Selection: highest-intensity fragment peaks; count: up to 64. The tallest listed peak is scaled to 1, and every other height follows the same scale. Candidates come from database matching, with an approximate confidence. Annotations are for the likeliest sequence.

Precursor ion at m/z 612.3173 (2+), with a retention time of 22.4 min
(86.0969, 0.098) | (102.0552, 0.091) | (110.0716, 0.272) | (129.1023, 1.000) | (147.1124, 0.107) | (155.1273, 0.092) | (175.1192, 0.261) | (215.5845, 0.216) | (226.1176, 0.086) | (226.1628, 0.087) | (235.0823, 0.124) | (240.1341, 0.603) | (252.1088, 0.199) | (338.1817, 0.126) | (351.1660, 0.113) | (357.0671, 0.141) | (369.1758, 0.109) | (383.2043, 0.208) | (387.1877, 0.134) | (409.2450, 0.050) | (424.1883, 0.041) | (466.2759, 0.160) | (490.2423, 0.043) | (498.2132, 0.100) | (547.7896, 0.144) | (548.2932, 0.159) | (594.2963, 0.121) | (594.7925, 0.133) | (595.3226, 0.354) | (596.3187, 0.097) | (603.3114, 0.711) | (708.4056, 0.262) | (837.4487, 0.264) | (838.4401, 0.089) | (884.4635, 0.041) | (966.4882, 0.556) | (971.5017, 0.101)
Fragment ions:
  175.1192 y1 +R
  338.1817 y2 +Y
  466.2759 y3 +K
  595.3226 y4 +E
  708.4056 y5 +I
  837.4487 y6 +E
  966.4882 y7 +E
  547.7896 y8++ +K
  387.1877 b3 +EKE
  240.1341 b2-H2O
  369.1758 b3-H2O
  498.2132 b4-H2O
  102.0552 a1
  603.3114 prec-H2O++
  86.0969 imm(L/I)
  548.2932 y8++ iso1
Interpretation: EKEEIEKYR
Confidence: near certain
Mods: none; Chemical formula: C53H86N14O19; Calculated mass: 1222.6194 Da; Precursor mass error: +0.6 ppm; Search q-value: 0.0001; Protein match: Pre-mRNA-processing factor 6 (Prpf6, Q91YR7); Position in protein: 124-132; Organism: Mus musculus; Observed mass: 1222.620 Da

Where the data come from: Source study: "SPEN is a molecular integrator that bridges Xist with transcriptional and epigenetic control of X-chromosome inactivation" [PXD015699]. The analysed material came from Mus musculus. Recorded for this sample: material: nuclear extract; extract: GFP-trap immunoprecipitate. Protein digestion was performed with trypsin. Measured on Q Exactive HF-X (HCD).